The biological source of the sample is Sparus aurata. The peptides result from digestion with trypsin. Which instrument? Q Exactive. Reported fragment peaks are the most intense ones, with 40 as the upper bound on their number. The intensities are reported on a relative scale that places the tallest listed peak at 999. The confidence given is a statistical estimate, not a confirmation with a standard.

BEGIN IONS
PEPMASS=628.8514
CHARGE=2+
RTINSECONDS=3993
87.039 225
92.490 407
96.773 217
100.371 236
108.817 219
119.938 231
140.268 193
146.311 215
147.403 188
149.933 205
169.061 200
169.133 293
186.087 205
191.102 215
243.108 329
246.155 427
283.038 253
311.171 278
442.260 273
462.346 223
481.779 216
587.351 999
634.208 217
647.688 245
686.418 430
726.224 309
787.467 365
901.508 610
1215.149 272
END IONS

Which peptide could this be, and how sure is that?
#1 ANGLNTVVLEAR (secure, 99%)

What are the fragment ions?
246.155 y2 | 587.351 y5 | 686.418 y6 | 787.467 y7 | 901.508 y8 | 186.087 b2 | 243.108 b3 | 169.061 b2-NH3

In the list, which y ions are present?
y2, y5, y6, y7 and y8.

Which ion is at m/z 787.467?
The peak at m/z 787.467 belongs to y7, i.e. the last 7 residues (TVVLEAR), charge 1+.

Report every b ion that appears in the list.
b2 and b3.